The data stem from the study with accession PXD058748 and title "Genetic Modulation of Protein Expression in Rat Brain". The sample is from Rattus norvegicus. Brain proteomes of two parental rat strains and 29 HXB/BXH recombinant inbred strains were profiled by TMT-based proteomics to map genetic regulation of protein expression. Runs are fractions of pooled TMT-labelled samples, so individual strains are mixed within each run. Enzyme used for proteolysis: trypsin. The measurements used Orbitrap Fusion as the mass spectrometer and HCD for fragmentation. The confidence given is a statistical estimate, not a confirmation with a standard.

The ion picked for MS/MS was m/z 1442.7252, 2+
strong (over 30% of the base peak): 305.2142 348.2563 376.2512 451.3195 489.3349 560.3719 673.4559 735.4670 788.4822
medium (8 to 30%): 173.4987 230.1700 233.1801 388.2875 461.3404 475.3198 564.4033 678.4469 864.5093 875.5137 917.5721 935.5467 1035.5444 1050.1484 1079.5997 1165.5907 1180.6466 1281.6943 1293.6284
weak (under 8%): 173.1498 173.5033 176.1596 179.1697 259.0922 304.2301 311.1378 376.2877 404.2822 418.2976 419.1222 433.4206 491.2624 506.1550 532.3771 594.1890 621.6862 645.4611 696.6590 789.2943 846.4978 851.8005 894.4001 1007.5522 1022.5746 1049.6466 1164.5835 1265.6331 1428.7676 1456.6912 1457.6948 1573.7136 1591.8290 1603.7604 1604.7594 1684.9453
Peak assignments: y1 +K[TMTpro] 451.3195, y2 +I 564.4033, y3 +N 678.4469, y4 +G 735.4670, y5 +E 864.5093, y6 +A 935.5467, y7 +S 1022.5746, y8 +G 1079.5997, y9 +T 1180.6466, y10 +T 1281.6943, y11 +F 1428.7676, y12 +Y 1591.8290, b1 +[TMTpro]-A 376.2512, b2 +L 489.3349, b3 +A 560.3719, b4 +L 673.4559, b5 +D 788.4822, b6 +S 875.5137, b7 +C[Carbamidomethyl] 1035.5444, b8 +E 1164.5835, b9 +E 1293.6284, b10 +Y 1456.6912, b11 +F 1603.7604, y5-H2O 846.4978, a1 348.2563, a2 461.3404, a3 532.3771, a4 645.4611, a7 1007.5522, a9 1265.6331, int EE 259.0922, int YF 311.1378, int C[Carbamidomethyl]EE 419.1222, int SC[Carbamidomethyl]EE 506.1550, tag ion 305.2142, b8 iso1 1165.5907, b10 iso1 1457.6948, b11 iso1 1604.7594
What it could be:
1. [TMTpro]-ALALDSC[Carbamidomethyl]EEYFTTGSAEGNIK[TMTpro] - 0.99
Modified residues: a TMTpro tag on the N-terminus, carbamidomethylation on C7 and a TMTpro tag on K21; Theoretical neutral mass: 2883.4457 Da; Error: -3.4 ppm; Bonds covered: 20 of 20; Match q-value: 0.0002; From protein: Dmx-like 2 (Dmxl2, F1M3W5); Taxon: Rattus norvegicus; Precursor neutral mass: 2883.436 Da